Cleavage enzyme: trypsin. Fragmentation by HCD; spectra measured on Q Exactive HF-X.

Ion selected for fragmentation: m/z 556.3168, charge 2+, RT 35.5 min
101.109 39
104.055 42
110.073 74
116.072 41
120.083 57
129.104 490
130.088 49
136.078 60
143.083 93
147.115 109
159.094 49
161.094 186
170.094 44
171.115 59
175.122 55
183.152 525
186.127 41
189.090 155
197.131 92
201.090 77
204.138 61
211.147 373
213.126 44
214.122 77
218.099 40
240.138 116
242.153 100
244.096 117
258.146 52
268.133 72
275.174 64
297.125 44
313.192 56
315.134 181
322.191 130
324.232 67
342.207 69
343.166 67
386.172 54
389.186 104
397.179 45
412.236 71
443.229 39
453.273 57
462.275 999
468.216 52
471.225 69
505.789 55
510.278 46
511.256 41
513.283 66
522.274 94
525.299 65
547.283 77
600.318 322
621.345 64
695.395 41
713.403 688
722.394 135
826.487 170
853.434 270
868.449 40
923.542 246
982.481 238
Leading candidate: TSPIISTHAGK
P(correct): 99%
Monoisotopic mass: 1110.6033 Da
Error: +14.1 ppm
Matched intensity: 62%
Bonds covered: 10 of 10
Order not shown by the fragments: none
Matched peaks:
ion	m/z
y_1	147.12
y_2	204.14
y_3	275.17
y_4	412.24
y_5	513.28
y_6	600.32
y_7	713.40
y_8	826.49
y_9	923.54
y_9^2+	462.28
y_10^2+	505.79
b_2	189.09
y_1-18	129.10
y_1-17	130.09
y_2-18	186.13
y_7-18	695.40
y_9-18^2+	453.27
b_3-18	268.13
a_2	161.09
a_3	258.15
internal PI-28	183.15
internal PI	211.15
internal PII	324.23
K immonium	101.11
H immonium	110.07